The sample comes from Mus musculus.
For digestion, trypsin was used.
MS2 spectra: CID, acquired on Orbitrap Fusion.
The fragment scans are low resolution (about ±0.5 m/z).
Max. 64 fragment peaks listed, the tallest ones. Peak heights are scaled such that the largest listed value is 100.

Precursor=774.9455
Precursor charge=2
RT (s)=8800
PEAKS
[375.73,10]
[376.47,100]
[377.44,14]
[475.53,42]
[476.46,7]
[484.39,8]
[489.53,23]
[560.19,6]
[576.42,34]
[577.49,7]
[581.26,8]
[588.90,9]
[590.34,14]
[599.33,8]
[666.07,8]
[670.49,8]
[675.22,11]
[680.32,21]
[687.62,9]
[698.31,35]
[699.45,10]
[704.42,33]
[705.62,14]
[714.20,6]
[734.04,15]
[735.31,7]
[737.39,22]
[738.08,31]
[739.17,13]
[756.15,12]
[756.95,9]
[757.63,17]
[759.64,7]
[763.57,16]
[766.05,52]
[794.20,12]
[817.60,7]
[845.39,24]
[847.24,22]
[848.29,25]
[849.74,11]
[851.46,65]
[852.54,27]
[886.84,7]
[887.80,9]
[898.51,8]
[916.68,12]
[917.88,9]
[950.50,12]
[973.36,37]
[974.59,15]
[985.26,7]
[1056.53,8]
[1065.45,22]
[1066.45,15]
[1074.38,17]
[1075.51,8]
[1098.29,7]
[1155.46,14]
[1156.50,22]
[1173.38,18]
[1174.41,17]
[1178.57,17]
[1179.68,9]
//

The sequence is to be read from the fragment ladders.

The precursor at m/z 774.9455, charge 2+, has a neutral mass of 1547.876 Da.

Start at 19.018 (water plus a proton) and follow the y series from the C-terminus:
y1 376.47: +357.45 = K(+229.16)
y3 576.42: +199.95 = a gap (could be A + E, or L/I + S, or T + V, in either order)
y4 704.42: +128.00 = Q
y5 851.46: +147.04 = F
y6 950.50: +99.04 = V
y7 1065.45: +114.95 = D
y8 1178.57: +113.12 = L/I
Subtracting the last y ion from MH+: 370.31 = residues not identified by this step

b series from the N-terminal end, starting value H+ (1.007):
b ion 484.39: +483.38 = residues not identified by this step
b ion 599.33: +114.94 = D
b ion 698.31: +98.98 = V
b ion 845.39: +147.08 = F
b ion 973.36: +127.97 = Q
b ion 1074.38: +101.02 = T
b ion 1173.38: +99.00 = V
Between the last b ion and the whole peptide (MH+ - H2O): 357.49 = K(+229.16)

These singly charged ions give only part of the sequence: [gap 370.31]LDVFQTVK[+229.1629]. I and L are not distinguished.

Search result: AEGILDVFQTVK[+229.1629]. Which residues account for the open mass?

- AEGI: calculated 370.185, observed 370.31
Total: 1547.876 Da calculated, 1547.876 Da from the precursor.

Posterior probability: 0.99
Interpreted peaks: y1 +K[+229.1629] at 376.47 | y3 +TV at 576.42 | y4 +Q at 704.42 | y5 +F at 851.46 | y6 +V at 950.50 | y7 +D at 1065.45 | y8 +L at 1178.57 | b5 at 484.39 | b6 +D at 599.33 | b7 +V at 698.31 | b8 +F at 845.39 | b9 +Q at 973.36 | b10 +T at 1074.38 | b11 +V at 1173.38 | y10-18^2 at 666.07 | b6-18 at 581.26 | b7-18 at 680.32 | b10-18 at 1056.53 | b11-18 at 1155.46 | b11-17 at 1156.50 | y2 or y6^2 at 475.53 | p-18^2 at 766.05 | y1 iso1 at 377.44 | y3 iso1 at 577.49 | b7 iso1 at 699.45 | y5 iso1 at 852.54 | y7 iso1 at 1066.45 | b10 iso1 at 1075.51 | y8 iso1 at 1179.68